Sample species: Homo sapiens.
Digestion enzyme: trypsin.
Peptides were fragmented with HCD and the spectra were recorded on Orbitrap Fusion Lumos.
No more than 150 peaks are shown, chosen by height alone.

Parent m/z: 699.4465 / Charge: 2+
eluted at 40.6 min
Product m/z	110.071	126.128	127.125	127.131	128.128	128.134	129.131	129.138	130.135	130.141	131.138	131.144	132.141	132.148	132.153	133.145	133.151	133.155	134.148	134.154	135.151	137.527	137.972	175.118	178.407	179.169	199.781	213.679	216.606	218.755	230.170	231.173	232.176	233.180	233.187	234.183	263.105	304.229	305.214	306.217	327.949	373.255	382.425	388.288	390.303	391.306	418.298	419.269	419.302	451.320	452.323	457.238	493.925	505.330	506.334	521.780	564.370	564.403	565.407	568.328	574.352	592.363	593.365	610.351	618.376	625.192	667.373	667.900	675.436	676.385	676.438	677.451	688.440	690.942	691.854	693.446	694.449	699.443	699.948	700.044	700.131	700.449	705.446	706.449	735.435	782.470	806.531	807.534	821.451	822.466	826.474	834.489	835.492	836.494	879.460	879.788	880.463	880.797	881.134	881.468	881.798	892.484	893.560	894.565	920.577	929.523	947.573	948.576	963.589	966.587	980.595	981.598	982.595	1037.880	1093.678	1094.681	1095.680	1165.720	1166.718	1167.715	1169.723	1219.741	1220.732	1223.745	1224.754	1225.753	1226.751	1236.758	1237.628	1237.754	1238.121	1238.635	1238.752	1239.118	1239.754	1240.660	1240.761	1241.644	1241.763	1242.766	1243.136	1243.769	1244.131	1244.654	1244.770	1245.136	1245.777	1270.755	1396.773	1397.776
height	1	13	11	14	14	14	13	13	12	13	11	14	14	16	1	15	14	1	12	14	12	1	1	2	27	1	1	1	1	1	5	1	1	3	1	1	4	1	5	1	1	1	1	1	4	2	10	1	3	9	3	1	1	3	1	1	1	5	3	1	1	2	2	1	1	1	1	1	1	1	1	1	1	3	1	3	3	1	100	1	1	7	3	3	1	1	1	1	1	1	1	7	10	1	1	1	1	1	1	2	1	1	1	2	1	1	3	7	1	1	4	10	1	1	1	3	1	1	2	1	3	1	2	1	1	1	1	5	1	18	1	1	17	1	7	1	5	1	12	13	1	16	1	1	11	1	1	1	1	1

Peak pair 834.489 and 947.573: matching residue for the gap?
Subtraction gives 113.084, which matches the residue mass of leucine or isoleucine (L/I) (113.084).

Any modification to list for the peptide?
Affirmative: a TMTpro tag on the N-terminus and a TMTpro tag on K7.

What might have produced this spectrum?
(tmtpro)-ISSLEIK(tmtpro) (confident, 99%)

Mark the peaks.
126.128: reporter ion, 127.125: reporter ion, 127.131: reporter ion, 128.128: reporter ion, 128.134: reporter ion, 129.131: reporter ion, 129.138: reporter ion, 130.135: reporter ion, 130.141: reporter ion, 131.138: reporter ion, 131.144: reporter ion, 132.141: reporter ion, 132.148: reporter ion, 132.153: reporter ion, 133.145: reporter ion, 133.151: reporter ion, 133.155: reporter ion, 134.148: reporter ion, 134.154: reporter ion, 135.151: reporter ion, 305.214: intact tag, 306.217: intact tag M+1, 390.303: a(1), 391.306: a(1) M+1, 418.298: b(1), 419.302: b(1) M+1, 451.320: y(1), 452.323: y(1) M+1, 505.330: b(2), 506.334: b(2) M+1, 564.370: a(3), 564.403: y(2), 565.407: y(2) M+1, 574.352: b(3)-H2O, 592.363: b(3), 593.365: b(3) M+1, 675.436: y(3)-H2O, 676.438: y(3)-H2O M+1, 677.451: a(4), 693.446: y(3), 699.443: p++, 705.446: b(4), 806.531: y(4), 834.489: b(5), 893.560: y(5), 947.573: b(6), 980.595: y(6)